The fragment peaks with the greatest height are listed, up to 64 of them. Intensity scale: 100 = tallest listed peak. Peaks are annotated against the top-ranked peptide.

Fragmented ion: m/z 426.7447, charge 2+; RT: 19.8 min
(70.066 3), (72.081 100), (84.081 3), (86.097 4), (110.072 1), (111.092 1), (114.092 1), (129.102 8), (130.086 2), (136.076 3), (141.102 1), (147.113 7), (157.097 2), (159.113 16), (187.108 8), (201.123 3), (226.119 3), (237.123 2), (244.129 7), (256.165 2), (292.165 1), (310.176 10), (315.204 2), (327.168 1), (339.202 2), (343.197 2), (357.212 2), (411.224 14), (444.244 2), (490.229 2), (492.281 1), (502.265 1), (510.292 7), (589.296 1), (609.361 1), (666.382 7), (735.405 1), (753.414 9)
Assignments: 147.113 [y1], 310.176 [y2], 411.224 [y3], 510.292 [y4], 609.361 [y5], 666.382 [y6], 753.414 [y7], 187.108 [b2], 244.129 [b3], 343.197 [b4], 129.102 [y1-H2O], 130.086 [y1-NH3], 292.165 [y2-H2O], 492.281 [y4-H2O], 735.405 [y7-H2O], 226.119 [b3-H2O], 159.113 [a2], 315.204 [a4], 157.097 [internal GV], 201.123 [internal VT], 256.165 [internal GVV], 357.212 [internal GVVT], 72.081 [immonium V], 84.081 [immonium K-NH3], 136.076 [immonium Y]
Best candidate: VSGVVTYK (very high)
PTMs: none; Formula: C39H65N9O12; Matched intensity: 91%; Bonds covered: 7 of 7; Precursor neutral mass: 851.475 Da; Residues the ladder does not order: none

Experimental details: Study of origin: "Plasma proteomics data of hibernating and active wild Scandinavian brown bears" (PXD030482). Sample: Ursus arctos arctos. EDTA plasma denatured with deoxycholate, reduced, alkylated, 50K MWCO filtration, permeate trypsin digested, StageTip desalted; nanoLC (C18, 60 min gradient) Q Exactive HF, data-dependent top-20 HCD, positive mode. Recorded for this sample: material: blood plasma (EDTA); extract: 50K MWCO filter permeate. Cleavage enzyme: trypsin. Acquisition details: instrument Q Exactive HF, fragmentation HCD.